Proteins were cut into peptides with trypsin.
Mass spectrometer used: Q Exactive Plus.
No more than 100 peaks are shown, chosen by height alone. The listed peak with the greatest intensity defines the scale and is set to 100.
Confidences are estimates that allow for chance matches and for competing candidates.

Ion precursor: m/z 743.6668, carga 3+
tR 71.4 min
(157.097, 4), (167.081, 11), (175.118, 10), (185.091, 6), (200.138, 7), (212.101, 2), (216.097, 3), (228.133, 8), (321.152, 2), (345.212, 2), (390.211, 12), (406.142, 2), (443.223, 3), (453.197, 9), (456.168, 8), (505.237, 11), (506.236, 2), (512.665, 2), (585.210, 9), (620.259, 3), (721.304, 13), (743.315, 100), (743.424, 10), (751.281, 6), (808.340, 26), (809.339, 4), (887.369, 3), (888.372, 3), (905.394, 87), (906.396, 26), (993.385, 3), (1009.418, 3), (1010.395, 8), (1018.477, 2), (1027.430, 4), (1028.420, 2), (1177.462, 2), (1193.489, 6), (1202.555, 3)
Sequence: NLNTPNEDEPSIPSTDDNTR
Probability: 99%
Elemental formula: C89H141N27O40
Theoretical neutral mass: 2227.9829 Da
Intensity explained: 69%
Backbone bonds with an ion: 11 of 19
From protein: Early transcribed membrane protein (PBANKA_0201600, A0A509AE46)
Protein positions: 132-151
Labelled peaks: [(157.097, "int. PS-CO"), (167.081, "int. PS-H2O"), (175.118, "y1"), (185.091, "int. PS"), (200.138, "a2"), (212.101, "int. PN"), (216.097, "int. NT"), (228.133, "b2"), (390.211, "y3"), (443.223, "b4"), (453.197, "y8^2"), (456.168, "int. PNED"), (505.237, "y4"), (506.236, "y4 iso1"), (585.210, "int. PNEDE"), (620.259, "y5"), (721.304, "y6"), (808.340, "y7"), (809.339, "y7 iso1"), (887.369, "y8-H2O"), (888.372, "y8-H2O iso1"), (905.394, "y8"), (906.396, "y8 iso1"), (1009.418, "b9-H2O"), (1010.395, "b9-NH3"), (1018.477, "y9"), (1027.430, "b9"), (1193.489, "b11-H2O"), (1202.555, "y11")]